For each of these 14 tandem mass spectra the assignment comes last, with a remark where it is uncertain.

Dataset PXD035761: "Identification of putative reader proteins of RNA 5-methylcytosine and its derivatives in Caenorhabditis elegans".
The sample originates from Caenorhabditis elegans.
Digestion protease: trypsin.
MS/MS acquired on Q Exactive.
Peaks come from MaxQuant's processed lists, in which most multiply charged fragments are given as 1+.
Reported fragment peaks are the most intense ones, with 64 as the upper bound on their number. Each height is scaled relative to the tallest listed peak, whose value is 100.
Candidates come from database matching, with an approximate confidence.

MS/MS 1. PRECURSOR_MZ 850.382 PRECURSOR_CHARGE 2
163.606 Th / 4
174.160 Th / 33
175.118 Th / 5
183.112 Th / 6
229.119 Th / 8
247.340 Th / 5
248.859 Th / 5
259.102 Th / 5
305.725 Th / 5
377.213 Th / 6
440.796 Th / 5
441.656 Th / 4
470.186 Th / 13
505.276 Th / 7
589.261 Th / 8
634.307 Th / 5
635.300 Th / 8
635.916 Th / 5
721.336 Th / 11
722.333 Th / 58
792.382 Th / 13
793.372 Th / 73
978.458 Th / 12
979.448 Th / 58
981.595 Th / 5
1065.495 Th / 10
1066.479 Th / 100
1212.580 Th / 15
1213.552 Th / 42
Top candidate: LDSGNFSWASEQ[+0.9840]TTR
P(correct): 0.90
Bond coverage: 9 of 14
Protein's organism: Caenorhabditis elegans
Peak assignments: 175.118 is y1, 377.213 is y3, 635.300 is y5, 722.333 is y6, 793.372 is y7, 979.448 is y8, 1066.479 is y9, 1213.552 is y10, 229.119 is b2, 470.186 is b5-NH3, 259.102 is int(SGN)

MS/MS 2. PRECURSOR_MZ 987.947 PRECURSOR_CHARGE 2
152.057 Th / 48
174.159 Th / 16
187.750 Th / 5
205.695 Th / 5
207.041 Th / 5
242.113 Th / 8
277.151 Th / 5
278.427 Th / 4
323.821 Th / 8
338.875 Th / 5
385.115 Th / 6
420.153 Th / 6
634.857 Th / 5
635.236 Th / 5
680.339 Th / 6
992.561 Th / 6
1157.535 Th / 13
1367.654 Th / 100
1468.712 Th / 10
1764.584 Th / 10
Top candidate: STAC[+57.0215]STPLSNFEAGQNYK
P(correct): 0.90
Bond coverage: 5 of 17
Protein's organism: Caenorhabditis elegans
Peptide ends: one end was not made by the enzyme
Peak assignments: 680.339 is y6, 1157.535 is y10, 1367.654 is y12, 1468.712 is y13, 420.153 is b4, 242.113 is b3-H2O

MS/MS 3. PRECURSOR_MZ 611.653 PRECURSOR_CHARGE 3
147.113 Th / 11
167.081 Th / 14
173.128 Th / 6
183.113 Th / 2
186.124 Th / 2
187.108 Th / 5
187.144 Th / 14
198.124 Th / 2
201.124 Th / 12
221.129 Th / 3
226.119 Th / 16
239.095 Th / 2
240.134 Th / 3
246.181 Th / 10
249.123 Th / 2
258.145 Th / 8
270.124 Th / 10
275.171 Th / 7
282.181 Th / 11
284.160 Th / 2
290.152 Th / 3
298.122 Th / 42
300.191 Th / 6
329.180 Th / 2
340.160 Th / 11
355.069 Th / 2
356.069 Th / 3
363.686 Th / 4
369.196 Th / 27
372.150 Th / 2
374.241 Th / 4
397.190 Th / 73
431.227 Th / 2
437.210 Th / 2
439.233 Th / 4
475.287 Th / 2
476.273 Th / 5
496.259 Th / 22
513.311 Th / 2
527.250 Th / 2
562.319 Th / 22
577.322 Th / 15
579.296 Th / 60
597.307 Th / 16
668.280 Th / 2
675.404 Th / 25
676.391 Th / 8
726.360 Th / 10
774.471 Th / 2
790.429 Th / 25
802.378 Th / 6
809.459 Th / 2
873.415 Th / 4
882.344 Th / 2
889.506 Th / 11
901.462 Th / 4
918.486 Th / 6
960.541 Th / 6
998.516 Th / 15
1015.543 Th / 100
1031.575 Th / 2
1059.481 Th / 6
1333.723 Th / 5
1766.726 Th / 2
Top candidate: ISVMGGEQAAN[+0.9840]VLSTVQK
P(correct): 0.99
Bond coverage: 12 of 17
Protein's organism: Caenorhabditis elegans
Peak assignments: 147.113 is y1, 275.171 is y2, 374.241 is y3, 475.287 is y4, 562.319 is y5, 675.404 is y6, 774.471 is y7, 889.506 is y8, 960.541 is y9, 1031.575 is y10, 201.124 is b2, 300.191 is b3, 802.378 is b8, 873.415 is b9, 1059.481 is b11, 258.145 is y2-NH3, 183.113 is b2-H2O, 282.181 is b3-H2O, 173.128 is a2, 329.180 is int(TVQ), 372.150 is int(GGEQ)

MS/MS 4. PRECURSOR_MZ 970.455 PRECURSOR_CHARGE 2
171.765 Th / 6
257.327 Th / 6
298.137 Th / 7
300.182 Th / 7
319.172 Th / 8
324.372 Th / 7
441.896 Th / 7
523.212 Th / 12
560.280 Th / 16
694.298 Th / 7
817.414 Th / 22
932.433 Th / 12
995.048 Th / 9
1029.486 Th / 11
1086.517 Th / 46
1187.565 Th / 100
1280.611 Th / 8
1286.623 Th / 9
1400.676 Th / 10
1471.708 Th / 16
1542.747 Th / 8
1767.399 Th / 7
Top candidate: NGPEAANVTGPN[+0.9840]GDNVIGSR
P(correct): 0.98
Bond coverage: 10 of 19
Protein's organism: Caenorhabditis elegans
Peak assignments: 319.172 is y3, 817.414 is y8, 932.433 is y9, 1029.486 is y10, 1086.517 is y11, 1187.565 is y12, 1286.623 is y13, 1400.676 is y14, 1471.708 is y15, 1542.747 is y16, 523.212 is b6-NH3, 298.137 is int(PEA)

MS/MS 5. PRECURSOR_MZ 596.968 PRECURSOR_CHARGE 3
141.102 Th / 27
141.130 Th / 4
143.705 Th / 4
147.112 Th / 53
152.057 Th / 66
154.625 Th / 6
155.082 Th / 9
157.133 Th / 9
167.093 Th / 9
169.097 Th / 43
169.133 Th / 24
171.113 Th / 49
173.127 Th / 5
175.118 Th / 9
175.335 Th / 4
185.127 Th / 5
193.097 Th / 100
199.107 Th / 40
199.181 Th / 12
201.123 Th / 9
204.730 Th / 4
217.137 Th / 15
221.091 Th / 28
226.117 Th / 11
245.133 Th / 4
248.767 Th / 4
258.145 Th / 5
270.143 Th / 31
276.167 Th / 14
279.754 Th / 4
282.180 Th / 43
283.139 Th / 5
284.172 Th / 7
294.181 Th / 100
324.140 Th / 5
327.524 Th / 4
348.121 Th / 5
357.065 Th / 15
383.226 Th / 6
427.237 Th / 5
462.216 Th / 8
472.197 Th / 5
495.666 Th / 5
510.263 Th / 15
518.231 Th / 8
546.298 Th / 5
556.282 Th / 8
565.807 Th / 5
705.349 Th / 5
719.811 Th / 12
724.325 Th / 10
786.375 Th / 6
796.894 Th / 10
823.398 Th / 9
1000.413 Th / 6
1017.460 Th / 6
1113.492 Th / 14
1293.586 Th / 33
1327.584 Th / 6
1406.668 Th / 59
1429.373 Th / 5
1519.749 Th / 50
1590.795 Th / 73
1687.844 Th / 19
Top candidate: TPALIFEH[+57.0215]VNNSDFK
P(correct): 0.70
Alternative assignments: another sequence or form (confidence 0.30)
Peak assignments: 147.112 is y1, 294.181 is y2, 724.325 is y6, 823.398 is y7, 1293.586 is y10, 1406.668 is y11, 1519.749 is y12, 1590.795 is y13, 1687.844 is y14, 199.107 is b2, 270.143 is b3, 383.226 is b4, 171.113 is a2, 141.102 is int(PA-CO), 157.133 is int(AL-CO), 169.097 is int(PA), 185.127 is int(AL), 282.180 is int(PAL)

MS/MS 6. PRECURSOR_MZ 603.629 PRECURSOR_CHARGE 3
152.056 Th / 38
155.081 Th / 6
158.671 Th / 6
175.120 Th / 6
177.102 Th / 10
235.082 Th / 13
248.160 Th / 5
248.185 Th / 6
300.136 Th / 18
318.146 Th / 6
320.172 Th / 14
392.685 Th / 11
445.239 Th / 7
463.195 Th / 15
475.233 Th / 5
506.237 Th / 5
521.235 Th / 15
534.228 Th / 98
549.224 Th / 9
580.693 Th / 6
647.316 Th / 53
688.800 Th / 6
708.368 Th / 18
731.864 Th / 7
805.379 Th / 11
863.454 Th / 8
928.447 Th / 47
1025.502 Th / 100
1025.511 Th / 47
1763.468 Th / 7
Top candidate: HN[-17.0265]IDAIHPGYGFLSER
P(correct): 0.75
Alternative assignments: another sequence or form (confidence 0.25)
Peak assignments: 175.120 is y1, 708.368 is y6, 928.447 is y8, 1025.502 is y9, 235.082 is b2, 463.195 is b4, 534.228 is b5, 647.316 is b6, 392.685 is b7++, 320.172 is a3, 506.237 is a5, 155.081 is int(PG), 318.146 is int(PGY)

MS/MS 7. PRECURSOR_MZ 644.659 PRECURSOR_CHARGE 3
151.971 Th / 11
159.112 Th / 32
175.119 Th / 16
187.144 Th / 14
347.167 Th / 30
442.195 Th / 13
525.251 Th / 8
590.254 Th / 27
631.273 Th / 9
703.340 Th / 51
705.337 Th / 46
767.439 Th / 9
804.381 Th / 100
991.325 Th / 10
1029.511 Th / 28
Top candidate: SVYAHFPINVTLQDGN[+0.9840]R
P(correct): 0.90
Bond coverage: 7 of 16
Protein's organism: Caenorhabditis elegans
Peak assignments: 175.119 is y1, 347.167 is y3, 590.254 is y5, 703.340 is y6, 804.381 is y7, 705.337 is b6, 1029.511 is b9, 159.112 is a2

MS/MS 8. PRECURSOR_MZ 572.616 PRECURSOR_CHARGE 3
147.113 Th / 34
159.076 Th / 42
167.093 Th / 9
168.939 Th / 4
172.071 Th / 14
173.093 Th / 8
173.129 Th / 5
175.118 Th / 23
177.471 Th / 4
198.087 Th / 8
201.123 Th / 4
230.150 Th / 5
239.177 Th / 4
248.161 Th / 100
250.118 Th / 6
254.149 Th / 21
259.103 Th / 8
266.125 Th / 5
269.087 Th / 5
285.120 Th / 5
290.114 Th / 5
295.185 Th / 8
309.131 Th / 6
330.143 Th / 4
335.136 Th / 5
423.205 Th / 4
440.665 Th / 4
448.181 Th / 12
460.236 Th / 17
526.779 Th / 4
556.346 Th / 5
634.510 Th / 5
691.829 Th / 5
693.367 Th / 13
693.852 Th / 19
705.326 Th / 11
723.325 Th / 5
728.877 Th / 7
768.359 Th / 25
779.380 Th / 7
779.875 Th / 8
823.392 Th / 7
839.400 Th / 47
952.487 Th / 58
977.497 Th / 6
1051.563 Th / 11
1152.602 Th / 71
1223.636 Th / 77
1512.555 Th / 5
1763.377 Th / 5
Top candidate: ASGNYATVIAH[+57.0215]NPDTK
P(correct): 0.75
Alternative assignments: another sequence or form (confidence 0.25)
Peak assignments: 147.113 is y1, 248.161 is y2, 460.236 is y4, 768.359 is y6, 839.400 is y7, 952.487 is y8, 1051.563 is y9, 1152.602 is y10, 1223.636 is y11, 693.852 is y12++, 779.380 is y14++, 159.076 is b2, 330.143 is b4, 230.150 is y2-H2O, 173.093 is y3-H2O++, 198.087 is b3-H2O, 172.071 is int(GN), 173.129 is int(TV-CO), 201.123 is int(TV), 259.103 is int(SGN), 266.125 is int(AH[+57.0215]), 309.131 is int(H[+57.0215]N), 335.136 is int(GNY), 779.875 is y14++ isotope

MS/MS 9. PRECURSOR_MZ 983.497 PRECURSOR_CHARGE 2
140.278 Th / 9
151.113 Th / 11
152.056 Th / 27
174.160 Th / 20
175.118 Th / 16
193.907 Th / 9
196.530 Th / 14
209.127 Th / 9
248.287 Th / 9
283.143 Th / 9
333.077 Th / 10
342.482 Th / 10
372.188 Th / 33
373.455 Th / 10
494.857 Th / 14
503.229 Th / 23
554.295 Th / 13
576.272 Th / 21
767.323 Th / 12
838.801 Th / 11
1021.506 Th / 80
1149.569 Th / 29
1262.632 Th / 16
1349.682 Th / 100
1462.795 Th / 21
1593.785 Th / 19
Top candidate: ATQAMISLQGFQITANDR isolated at M+1
P(correct): 0.90
Bond coverage: 8 of 17
Protein's organism: Caenorhabditis elegans
Peak assignments: 175.118 is y1, 576.272 is y5, 1021.506 is y9, 1149.569 is y10, 1262.632 is y11, 1349.682 is y12, 1593.785 is y14, 372.188 is b4, 503.229 is b5, 283.143 is b3-H2O

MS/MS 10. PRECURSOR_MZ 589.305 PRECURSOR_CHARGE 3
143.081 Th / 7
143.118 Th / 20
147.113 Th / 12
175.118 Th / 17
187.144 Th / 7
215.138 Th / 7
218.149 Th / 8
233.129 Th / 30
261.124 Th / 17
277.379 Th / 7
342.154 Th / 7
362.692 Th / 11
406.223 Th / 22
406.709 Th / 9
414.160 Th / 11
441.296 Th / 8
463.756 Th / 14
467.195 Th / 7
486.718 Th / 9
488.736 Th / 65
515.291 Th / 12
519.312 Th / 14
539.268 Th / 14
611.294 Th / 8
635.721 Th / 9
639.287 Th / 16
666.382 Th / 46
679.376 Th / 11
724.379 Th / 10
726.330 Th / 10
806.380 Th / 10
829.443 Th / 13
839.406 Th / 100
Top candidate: FDRGYISPYFITSAK isolated at M+1
P(correct): 0.99
Bond coverage: 7 of 14
Protein's organism: Caenorhabditis elegans
Peak assignments: 147.113 is y1, 218.149 is y2, 519.312 is y5, 666.382 is y6, 829.443 is y7, 463.756 is y8++, 639.287 is b5, 839.406 is b7, 406.709 is y7-NH3++, 611.294 is a5, 187.144 is int(IT-CO), 215.138 is int(IT), 233.129 is int(PY-CO), 261.124 is int(PY)

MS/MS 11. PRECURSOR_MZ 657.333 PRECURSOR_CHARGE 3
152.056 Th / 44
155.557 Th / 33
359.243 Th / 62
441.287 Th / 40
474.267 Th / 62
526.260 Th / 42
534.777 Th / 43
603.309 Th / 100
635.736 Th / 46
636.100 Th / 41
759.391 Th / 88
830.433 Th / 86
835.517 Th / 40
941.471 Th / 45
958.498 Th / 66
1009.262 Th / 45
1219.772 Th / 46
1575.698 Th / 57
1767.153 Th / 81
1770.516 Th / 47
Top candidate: LNDLEDALQQAK[+27.9949]EDLAR
P(correct): 0.40
Alternative assignments: another sequence or form (confidence 0.60)
Peak assignments: 359.243 is y3, 474.267 is y4, 603.309 is y5, 759.391 is y6, 830.433 is y7, 958.498 is y8, 941.471 is y8-NH3, 534.777 is y9-H2O++

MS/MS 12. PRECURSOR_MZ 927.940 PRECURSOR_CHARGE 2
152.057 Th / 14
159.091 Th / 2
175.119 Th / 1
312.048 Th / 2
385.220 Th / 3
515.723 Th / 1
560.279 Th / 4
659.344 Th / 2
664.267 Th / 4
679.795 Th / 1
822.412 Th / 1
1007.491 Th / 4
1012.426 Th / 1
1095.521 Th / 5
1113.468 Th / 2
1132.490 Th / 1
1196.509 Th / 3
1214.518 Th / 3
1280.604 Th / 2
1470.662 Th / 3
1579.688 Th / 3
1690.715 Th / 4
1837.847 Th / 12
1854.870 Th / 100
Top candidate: RLDSGNFSWASEQTTR
P(correct): 0.60
Alternative assignments: another sequence or form (confidence 0.40)
Peak assignments: 175.119 is y1, 1470.662 is y13, 385.220 is b3, 1579.688 is b14, 1854.870 is precursor, 159.091 is imm. W

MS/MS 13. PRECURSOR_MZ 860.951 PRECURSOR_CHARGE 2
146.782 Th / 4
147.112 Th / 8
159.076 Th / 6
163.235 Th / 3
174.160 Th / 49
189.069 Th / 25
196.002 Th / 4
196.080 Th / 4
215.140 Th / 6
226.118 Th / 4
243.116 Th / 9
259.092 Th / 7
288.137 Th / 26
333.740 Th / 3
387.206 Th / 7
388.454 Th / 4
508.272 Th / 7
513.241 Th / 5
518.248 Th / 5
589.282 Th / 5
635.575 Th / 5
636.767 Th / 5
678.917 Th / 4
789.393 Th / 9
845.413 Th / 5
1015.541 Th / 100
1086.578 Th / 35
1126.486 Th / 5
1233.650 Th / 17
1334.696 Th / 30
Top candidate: GMVVTFAPQNVTTEVK
P(correct): 0.90
Bond coverage: 7 of 15
Protein's organism: Caenorhabditis elegans
Peptide ends: one end was not made by the enzyme
Peak assignments: 147.112 is y1, 1015.541 is y9, 508.272 is y9++, 1086.578 is y10, 1233.650 is y11, 1334.696 is y12, 189.069 is b2, 288.137 is b3, 387.206 is b4, 226.118 is int(PQ)

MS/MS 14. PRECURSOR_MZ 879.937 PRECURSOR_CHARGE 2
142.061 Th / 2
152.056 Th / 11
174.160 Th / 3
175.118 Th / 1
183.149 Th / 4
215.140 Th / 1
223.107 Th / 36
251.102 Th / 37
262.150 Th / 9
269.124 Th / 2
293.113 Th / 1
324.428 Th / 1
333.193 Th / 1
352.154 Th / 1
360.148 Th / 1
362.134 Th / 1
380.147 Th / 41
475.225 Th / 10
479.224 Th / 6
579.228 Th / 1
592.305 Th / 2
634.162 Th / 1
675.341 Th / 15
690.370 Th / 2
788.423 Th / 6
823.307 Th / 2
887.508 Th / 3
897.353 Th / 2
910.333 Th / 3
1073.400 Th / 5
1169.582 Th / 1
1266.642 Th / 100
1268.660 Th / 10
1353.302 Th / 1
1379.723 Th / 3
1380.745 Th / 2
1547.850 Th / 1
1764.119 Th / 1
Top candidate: SYELPD[-18.0106]GQVITVGNER
P(correct): 0.85
Alternative assignments: another sequence or form (confidence 0.15)
Bond coverage: 8 of 15
Peak assignments: 175.118 is y1, 475.225 is y4, 675.341 is y6, 788.423 is y7, 1169.582 is y11, 1266.642 is y12, 1379.723 is y13, 690.370 is y13++, 251.102 is b2, 380.147 is b3, 362.134 is b3-H2O, 223.107 is a2, 352.154 is a3, 215.140 is int(IT), 293.113 is int(YE), 479.224 is int(PD[-18.0106]GQV), 592.305 is int(PD[-18.0106]GQVI)